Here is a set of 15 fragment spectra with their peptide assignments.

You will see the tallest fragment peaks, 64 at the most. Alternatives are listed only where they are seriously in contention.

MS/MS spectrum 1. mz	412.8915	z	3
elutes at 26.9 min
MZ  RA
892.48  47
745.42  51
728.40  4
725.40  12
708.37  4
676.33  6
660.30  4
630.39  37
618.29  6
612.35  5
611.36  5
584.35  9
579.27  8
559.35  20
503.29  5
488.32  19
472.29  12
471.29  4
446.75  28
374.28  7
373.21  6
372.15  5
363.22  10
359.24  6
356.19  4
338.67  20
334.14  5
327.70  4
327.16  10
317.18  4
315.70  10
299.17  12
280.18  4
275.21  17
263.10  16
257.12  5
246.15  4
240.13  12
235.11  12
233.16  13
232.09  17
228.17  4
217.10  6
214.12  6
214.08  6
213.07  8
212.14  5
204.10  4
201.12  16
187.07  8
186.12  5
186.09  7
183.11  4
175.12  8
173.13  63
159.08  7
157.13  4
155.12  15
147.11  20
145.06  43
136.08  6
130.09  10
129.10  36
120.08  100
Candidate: SGSIFDAANVKK [high, 99%]
Peak labels: 147.11 [y1] | 275.21 [y2] | 374.28 [y3] | 488.32 [y4] | 559.35 [y5] | 280.18 [y5^2] | 630.39 [y6] | 315.70 [y6^2] | 745.42 [y7] | 373.21 [y7^2] | 892.48 [y8] | 446.75 [y8^2] | 503.29 [y9^2] | 145.06 [b2] | 232.09 [b3] | 129.10 [y1-H2O] | 130.09 [y1-NH3] | 471.29 [y4-NH3] | 214.08 [b3-H2O] | 327.16 [b4-H2O] | 204.10 [a3] | 159.08 [int DA-CO] | 173.13 [int SI-CO] | 183.11 [int SI-H2O] | 186.09 [int AN] | 186.12 [int NV-CO] | 187.07 [int DA] | 201.12 [int SI] | 214.12 [int NV] | 228.17 [int VK] | 235.11 [int FD-CO] | 257.12 [int AAN] | 263.10 [int FD] | 334.14 [int FDA] | 356.19 [int AANV] | 372.15 [int DAAN] | 120.08 [F immonium]

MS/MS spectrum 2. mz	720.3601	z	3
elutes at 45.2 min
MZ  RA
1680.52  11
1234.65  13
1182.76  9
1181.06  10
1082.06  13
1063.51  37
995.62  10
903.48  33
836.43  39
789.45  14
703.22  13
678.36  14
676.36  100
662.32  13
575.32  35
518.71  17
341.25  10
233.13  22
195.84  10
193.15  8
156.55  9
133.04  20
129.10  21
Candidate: KIVSFTC(+57.02)PYC(+57.02)NITGLTER [fairly high, 90%]
Peak labels: 575.32 [y5] | 676.36 [y6] | 789.45 [y7] | 903.48 [y8] | 1063.51 [y9] | 662.32 [y11^2] | 341.25 [b3] | 836.43 [b7] | 133.04 [C(cam) immonium]

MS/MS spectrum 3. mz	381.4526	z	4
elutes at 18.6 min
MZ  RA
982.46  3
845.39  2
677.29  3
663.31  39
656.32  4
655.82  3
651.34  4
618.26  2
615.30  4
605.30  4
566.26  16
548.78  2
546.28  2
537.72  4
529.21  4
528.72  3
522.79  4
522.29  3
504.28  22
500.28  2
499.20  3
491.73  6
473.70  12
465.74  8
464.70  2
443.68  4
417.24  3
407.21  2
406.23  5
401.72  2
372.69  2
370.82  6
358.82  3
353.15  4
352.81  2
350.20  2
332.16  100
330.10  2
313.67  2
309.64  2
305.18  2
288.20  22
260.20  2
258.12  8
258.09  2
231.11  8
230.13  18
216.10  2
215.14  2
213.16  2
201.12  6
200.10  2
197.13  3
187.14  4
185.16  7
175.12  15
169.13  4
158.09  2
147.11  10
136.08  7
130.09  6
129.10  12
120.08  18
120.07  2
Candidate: VLTNIHDKYYEK [fairly high, 90%]
Peak labels: 147.11 [y1] | 845.39 [y6] | 982.46 [y7] | 491.73 [y7^2] | 605.30 [y9^2] | 655.82 [y10^2] | 213.16 [b2] | 129.10 [y1-H2O] | 130.09 [y1-NH3] | 185.16 [a2] | 136.08 [Y immonium] | 656.32 [y10^2 M+1]

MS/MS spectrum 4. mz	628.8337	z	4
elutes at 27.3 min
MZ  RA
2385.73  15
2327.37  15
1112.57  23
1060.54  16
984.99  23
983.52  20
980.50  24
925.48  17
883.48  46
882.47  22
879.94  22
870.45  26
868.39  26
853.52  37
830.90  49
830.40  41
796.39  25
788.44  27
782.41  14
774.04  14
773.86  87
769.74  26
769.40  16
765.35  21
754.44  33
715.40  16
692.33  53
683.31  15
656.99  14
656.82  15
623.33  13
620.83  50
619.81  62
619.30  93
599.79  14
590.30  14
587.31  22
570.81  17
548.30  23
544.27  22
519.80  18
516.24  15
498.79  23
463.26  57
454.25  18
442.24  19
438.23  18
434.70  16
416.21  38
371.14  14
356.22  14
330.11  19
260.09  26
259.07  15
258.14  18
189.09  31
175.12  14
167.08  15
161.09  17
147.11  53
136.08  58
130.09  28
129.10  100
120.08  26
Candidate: TSQVKPIVIYADHTSEGTHSTLK [fairly high, 90%]
Peak labels: 147.11 [y1] | 1060.54 [y10] | 656.82 [y12^2] | 692.33 [y13^2] | 773.86 [y14^2] | 516.24 [y14^3] | 830.40 [y15^2] | 879.94 [y16^2] | 984.99 [y18^2] | 656.99 [y18^3] | 189.09 [b2] | 416.21 [b4] | 754.44 [b7] | 853.52 [b8] | 129.10 [y1-H2O] | 130.09 [y1-NH3] | 590.30 [y11-H2O^2] | 683.31 [y13-H2O^2] | 765.35 [y14-NH3^2] | 161.09 [a2] | 136.08 [Y immonium] | 830.90 [y15^2 M+1]

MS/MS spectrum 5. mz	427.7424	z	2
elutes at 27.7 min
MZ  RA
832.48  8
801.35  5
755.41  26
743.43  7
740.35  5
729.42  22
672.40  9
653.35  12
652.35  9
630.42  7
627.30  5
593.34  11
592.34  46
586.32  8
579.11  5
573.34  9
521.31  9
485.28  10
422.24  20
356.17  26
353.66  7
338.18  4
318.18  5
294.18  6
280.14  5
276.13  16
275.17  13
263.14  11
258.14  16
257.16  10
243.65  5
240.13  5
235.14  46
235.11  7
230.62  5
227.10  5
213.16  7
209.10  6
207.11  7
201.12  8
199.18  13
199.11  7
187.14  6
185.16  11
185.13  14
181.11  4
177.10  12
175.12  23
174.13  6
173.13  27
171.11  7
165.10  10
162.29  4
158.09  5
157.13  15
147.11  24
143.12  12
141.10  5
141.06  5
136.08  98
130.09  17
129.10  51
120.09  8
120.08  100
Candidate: VYAVFQK [high, 99%]
Peak labels: 147.11 [y1] | 275.17 [y2] | 422.24 [y3] | 521.31 [y4] | 592.34 [y5] | 755.41 [y6] | 263.14 [b2] | 129.10 [y1-H2O] | 130.09 [y1-NH3] | 257.16 [y2-H2O] | 258.14 [y2-NH3] | 235.14 [a2] | 143.12 [int AV-CO] | 171.11 [int AV] | 276.13 [int FQ] | 318.18 [int AVF] | 120.08 [F immonium] | 136.08 [Y immonium]

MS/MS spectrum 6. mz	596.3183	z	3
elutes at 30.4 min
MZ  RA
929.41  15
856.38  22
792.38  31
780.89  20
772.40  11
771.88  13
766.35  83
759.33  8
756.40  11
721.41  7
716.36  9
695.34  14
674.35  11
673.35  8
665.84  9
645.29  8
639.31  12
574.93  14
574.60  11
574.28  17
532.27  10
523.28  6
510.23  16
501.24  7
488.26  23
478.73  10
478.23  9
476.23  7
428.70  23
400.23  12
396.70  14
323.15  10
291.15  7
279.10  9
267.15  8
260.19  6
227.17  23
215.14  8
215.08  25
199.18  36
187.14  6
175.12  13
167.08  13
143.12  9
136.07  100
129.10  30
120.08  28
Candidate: LLETAIDM(+15.99)KENIPQR [fairly high, 90%]
Peak labels: 175.12 [y1] | 400.23 [y3] | 665.84 [y11^2] | 716.36 [y12^2] | 780.89 [y13^2] | 227.17 [b2] | 771.88 [y13-H2O^2] | 199.18 [a2]

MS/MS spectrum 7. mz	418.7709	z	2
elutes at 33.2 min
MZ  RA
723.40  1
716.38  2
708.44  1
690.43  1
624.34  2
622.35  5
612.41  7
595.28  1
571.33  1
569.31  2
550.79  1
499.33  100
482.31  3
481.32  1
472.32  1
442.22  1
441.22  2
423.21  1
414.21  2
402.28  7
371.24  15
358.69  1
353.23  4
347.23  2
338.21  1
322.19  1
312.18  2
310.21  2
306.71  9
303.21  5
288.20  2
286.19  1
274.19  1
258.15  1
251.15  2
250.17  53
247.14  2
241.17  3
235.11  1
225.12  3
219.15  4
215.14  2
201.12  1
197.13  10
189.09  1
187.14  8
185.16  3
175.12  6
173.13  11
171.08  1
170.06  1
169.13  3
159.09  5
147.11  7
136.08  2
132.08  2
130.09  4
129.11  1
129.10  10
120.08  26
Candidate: (-17.03)-QLLPVRK [high, 99%]
Peak labels: 147.11 [y1] | 303.21 [y2] | 402.28 [y3] | 499.33 [y4] | 250.17 [y4^2] | 612.41 [y5] | 306.71 [y5^2] | 225.12 [b2] | 338.21 [b3] | 690.43 [b6] | 129.10 [y1-H2O] | 130.09 [y1-NH3] | 286.19 [y2-NH3] | 481.32 [y4-H2O] | 482.31 [y4-NH3] | 197.13 [a2] | 310.21 [a3] | 353.23 [int PVR] | 129.11 [R immonium]

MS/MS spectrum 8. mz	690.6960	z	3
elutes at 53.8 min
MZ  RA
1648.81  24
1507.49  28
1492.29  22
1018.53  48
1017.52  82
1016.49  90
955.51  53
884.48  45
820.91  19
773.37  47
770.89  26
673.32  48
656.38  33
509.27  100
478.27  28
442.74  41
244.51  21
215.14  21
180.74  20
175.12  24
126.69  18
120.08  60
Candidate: LRDGTILDAVGSVFENHAR [fairly high, 90%]
Peak labels: 175.12 [y1] | 773.37 [y6] | 1016.49 [y9] | 656.38 [b6] | 884.48 [b8] | 442.74 [b8^2] | 955.51 [b9] | 478.27 [b9^2] | 215.14 [int TI] | 120.08 [F immonium]

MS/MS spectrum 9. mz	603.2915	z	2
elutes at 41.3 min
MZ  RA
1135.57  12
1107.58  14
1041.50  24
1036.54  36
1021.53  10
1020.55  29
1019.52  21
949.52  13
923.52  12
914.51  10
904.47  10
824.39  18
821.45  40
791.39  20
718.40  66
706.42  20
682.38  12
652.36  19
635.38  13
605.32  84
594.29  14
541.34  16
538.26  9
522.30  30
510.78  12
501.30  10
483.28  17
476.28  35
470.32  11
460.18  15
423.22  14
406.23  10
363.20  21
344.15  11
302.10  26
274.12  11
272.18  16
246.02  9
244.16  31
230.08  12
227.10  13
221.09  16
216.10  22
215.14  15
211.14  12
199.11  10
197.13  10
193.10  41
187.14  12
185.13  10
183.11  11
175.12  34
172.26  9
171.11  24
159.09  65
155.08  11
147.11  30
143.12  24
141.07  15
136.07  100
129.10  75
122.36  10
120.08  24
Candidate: ADDWIEISTR [high, 99%]
Peak labels: 175.12 [y1] | 363.20 [y3] | 476.28 [y4] | 605.32 [y5] | 718.40 [y6] | 904.47 [y7] | 1019.52 [y8] | 302.10 [b3] | 594.29 [precursor-H2O^2] | 159.09 [W immonium]

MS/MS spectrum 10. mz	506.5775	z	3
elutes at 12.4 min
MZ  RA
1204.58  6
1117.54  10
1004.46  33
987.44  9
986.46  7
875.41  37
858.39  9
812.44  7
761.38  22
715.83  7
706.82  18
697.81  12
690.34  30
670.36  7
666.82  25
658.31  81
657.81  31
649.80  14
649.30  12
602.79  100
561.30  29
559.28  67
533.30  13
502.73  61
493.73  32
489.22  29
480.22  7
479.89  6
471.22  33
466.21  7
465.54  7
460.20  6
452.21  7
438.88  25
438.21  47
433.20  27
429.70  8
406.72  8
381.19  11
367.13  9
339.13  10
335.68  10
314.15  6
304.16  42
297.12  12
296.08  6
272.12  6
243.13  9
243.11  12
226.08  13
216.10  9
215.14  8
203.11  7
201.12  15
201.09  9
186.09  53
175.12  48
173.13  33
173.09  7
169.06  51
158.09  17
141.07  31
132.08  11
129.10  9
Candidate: ANQSLENAEKEER [high, 99%]
Peak labels: 175.12 [y1] | 304.16 [y2] | 433.20 [y3] | 561.30 [y4] | 690.34 [y5] | 761.38 [y6] | 381.19 [y6^2] | 875.41 [y7] | 438.21 [y7^2] | 1004.46 [y8] | 502.73 [y8^2] | 1117.54 [y9] | 559.28 [y9^2] | 1204.58 [y10] | 602.79 [y10^2] | 666.82 [y11^2] | 186.09 [b2] | 314.15 [b3] | 858.39 [y7-NH3] | 429.70 [y7-NH3^2] | 987.44 [y8-NH3] | 493.73 [y8-H2O^2] | 657.81 [y11-H2O^2] | 658.31 [y11-NH3^2] | 169.06 [b2-NH3] | 297.12 [b3-NH3] | 158.09 [a2] | 173.09 [int AE-CO] | 173.13 [int SL-CO] | 201.09 [int AE] | 201.12 [int SL] | 215.14 [int LE-CO] | 216.10 [int QS] | 243.11 [int NQ] | 243.13 [int LE]

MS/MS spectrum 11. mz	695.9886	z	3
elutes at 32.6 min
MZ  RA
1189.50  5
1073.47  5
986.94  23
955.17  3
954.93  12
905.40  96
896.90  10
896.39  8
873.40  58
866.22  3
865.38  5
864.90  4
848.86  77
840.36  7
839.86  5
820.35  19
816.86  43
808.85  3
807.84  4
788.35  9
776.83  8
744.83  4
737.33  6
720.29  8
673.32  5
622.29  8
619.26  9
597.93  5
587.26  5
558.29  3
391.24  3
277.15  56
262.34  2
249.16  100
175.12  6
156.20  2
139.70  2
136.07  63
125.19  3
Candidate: LYLGSLSDRNDDDNM(+15.99)SVR [high, 99%]
Peak labels: 175.12 [y1] | 622.29 [y5] | 737.33 [y6] | 619.26 [y10^2] | 720.29 [y12^2] | 776.83 [y13^2] | 820.35 [y14^2] | 848.86 [y15^2] | 905.40 [y16^2] | 986.94 [y17^2] | 277.15 [b2] | 673.32 [y6-CH4SO] | 788.35 [y7-CH4SO] | 587.26 [y10-CH4SO^2] | 744.83 [y13-CH4SO^2] | 816.86 [y15-CH4SO^2] | 873.40 [y16-CH4SO^2] | 896.39 [y16-H2O^2] | 954.93 [y17-CH4SO^2] | 249.16 [a2] | 136.07 [Y immonium] | 896.90 [y16-H2O^2 M+1]

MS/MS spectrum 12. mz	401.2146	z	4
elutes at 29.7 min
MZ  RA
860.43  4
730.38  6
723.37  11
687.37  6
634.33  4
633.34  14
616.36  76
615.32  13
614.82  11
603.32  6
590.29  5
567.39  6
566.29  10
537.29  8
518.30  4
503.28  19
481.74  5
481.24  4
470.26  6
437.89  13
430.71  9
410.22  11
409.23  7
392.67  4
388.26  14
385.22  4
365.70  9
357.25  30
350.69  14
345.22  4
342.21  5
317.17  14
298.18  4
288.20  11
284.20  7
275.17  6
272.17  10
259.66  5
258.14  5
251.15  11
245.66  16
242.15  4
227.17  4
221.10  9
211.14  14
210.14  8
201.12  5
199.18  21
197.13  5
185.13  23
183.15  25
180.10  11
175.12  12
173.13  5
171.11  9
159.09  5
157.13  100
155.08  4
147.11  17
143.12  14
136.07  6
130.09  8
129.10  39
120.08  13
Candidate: LIM(+15.99)PGITHWQHPR [high, 99%]
Peak labels: 175.12 [y1] | 272.17 [y2] | 409.23 [y3] | 537.29 [y4] | 723.37 [y5] | 860.43 [y6] | 430.71 [y6^2] | 481.24 [y7^2] | 566.29 [y9^2] | 614.82 [y10^2] | 410.22 [y10^3] | 227.17 [b2] | 199.18 [a2] | 385.22 [precursor-CH4SO^4] | 159.09 [W immonium] | 615.32 [y10^2 M+1]

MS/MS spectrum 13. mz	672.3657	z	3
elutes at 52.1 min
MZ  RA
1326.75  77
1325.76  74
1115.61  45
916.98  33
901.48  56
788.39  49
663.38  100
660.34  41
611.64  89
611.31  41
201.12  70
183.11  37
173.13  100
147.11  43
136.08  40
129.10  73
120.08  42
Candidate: LSSSDSLPITLIQQTHFK [fairly high, 90%]
Peak labels: 147.11 [y1] | 660.34 [y5] | 788.39 [y6] | 901.48 [y7] | 1115.61 [y9] | 1325.76 [y11] | 663.38 [y11^2] | 201.12 [b2] | 129.10 [y1-H2O] | 183.11 [b2-H2O] | 173.13 [a2] | 120.08 [F immonium]

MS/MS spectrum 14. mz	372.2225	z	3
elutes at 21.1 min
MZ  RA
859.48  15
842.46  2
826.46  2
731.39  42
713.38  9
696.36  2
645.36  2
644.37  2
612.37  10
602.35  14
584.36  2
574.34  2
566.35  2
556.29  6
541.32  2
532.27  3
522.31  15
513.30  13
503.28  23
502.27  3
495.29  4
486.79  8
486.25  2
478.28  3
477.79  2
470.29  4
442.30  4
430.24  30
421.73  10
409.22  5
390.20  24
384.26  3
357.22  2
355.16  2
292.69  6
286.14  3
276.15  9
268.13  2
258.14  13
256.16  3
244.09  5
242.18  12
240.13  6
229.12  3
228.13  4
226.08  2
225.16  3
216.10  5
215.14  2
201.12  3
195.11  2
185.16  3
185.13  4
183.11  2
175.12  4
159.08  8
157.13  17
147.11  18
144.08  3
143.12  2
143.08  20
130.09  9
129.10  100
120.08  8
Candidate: AALKEVLNEK [fairly high, 90%]
Peak labels: 147.11 [y1] | 276.15 [y2] | 390.20 [y3] | 503.28 [y4] | 602.35 [y5] | 731.39 [y6] | 859.48 [y7] | 430.24 [y7^2] | 486.79 [y8^2] | 522.31 [y9^2] | 143.08 [b2] | 256.16 [b3] | 384.26 [b4] | 513.30 [b5] | 612.37 [b6] | 129.10 [y1-H2O] | 130.09 [y1-NH3] | 258.14 [y2-H2O] | 486.25 [y4-NH3] | 713.38 [y6-H2O] | 842.46 [y7-NH3] | 421.73 [y7-NH3^2] | 477.79 [y8-H2O^2] | 495.29 [b5-H2O] | 157.13 [int AL-CO] | 185.13 [int AL] | 201.12 [int EV-CO] | 216.10 [int NE-CO] | 226.08 [int NE-H2O] | 228.13 [int LN] | 229.12 [int EV] | 242.18 [int LK] | 244.09 [int NE] | 470.29 [int LKEV]

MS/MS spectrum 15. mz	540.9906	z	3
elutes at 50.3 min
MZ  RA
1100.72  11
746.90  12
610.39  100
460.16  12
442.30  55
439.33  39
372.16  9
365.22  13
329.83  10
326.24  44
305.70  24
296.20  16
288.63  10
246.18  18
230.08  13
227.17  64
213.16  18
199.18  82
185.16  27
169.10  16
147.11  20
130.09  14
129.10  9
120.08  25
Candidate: LIVLITDNEPAPVVK [high, 99%]
Peak labels: 147.11 [y1] | 246.18 [y2] | 442.30 [y4] | 610.39 [y6] | 305.70 [y6^2] | 227.17 [b2] | 326.24 [b3] | 439.33 [b4] | 129.10 [y1-H2O] | 130.09 [y1-NH3] | 199.18 [a2] | 169.10 [int PA] | 185.16 [int IV-CO] | 213.16 [int IV] | 230.08 [int DN] | 296.20 [int PVV] | 365.22 [int PAPV]

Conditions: Sample: Caenorhabditis elegans. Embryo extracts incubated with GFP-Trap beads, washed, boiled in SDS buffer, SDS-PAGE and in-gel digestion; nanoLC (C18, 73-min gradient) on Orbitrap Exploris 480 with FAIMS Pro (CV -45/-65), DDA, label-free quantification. Sample details: material: embryos; treatment: heat stress (26 °C); extract: GFP-Trap immunoprecipitation. Peptides were produced with trypsin as the protease. Spectra were recorded on Orbitrap Exploris 480 using HCD fragmentation.